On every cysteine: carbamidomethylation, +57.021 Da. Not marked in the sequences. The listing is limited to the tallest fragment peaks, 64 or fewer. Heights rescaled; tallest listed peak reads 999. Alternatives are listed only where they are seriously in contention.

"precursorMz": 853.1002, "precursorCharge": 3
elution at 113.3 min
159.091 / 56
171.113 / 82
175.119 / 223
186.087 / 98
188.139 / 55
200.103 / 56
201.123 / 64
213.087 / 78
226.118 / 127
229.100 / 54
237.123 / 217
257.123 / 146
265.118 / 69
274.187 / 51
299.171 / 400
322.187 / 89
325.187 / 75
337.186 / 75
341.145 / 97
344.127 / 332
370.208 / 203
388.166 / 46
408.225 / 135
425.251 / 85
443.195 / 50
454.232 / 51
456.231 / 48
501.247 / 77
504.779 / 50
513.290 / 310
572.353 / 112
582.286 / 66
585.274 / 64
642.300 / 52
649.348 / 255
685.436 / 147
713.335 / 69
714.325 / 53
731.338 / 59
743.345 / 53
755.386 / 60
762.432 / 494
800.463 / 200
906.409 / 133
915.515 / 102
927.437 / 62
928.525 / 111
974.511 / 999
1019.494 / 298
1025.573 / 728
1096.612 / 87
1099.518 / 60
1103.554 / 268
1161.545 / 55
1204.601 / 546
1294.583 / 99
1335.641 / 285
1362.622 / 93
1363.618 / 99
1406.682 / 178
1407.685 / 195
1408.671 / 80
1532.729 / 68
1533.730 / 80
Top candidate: TYGINGHYIPMDVAPQDLAQVVR, 99%
Molecular formula: C114H177N31O34S; Error: -0.3 ppm; Explained intensity: 39%; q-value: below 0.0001; Protein match: Shikimate dehydrogenase (NADP(+)) (aroE, Q5LLN1); Position in protein: 31-53; Organism: Ruegeria pomeroyi; Order taken from the database: T1-Y2, G3-H7, P10-D12, A19-V21
What each peak is: 175.12 (y1), 237.12 (a2), 265.12 (b2), 274.19 (y2), 341.15 (int. PQD), 344.13 (int. PMD), 443.20 (int. PMDV), 454.23 (int. PQDL), 501.25 (b9-H2O 2+), 504.78 (y9-NH3 2+), 513.29 (y9 2+), 572.35 (y5), 685.44 (y6), 731.34 (b13 2+), 743.35 (b7), 800.46 (y7), 906.41 (b8), 928.53 (y8), 1019.49 (b9), 1025.57 (y9), 1096.61 (y10), 1099.52 (b10-NH3), 1362.62 (b12), 1363.62 (b12 isotope), 1532.73 (b14), 1533.73 (b14 isotope)
Apparently also in the isolation window: LGQAMTEPDLPMVFR [z=2] - 171.11 (b2), 299.17 (b3), 322.19 (y2), 370.21 (b4), 649.35 (y5), 762.43 (y6), 974.51 (y8), 1103.55 (y9), 1204.60 (y10), 1335.64 (y11), 1406.68 (y12)

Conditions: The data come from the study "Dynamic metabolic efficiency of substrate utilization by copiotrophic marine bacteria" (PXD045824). Species in the dataset: Alteromonas macleodii and Ruegeria pomeroyi DSS-3. Sample details: strain: DSS-3; material: cells; medium: acetate. Proteins were proteolysed with trypsin. The data come from Orbitrap Fusion.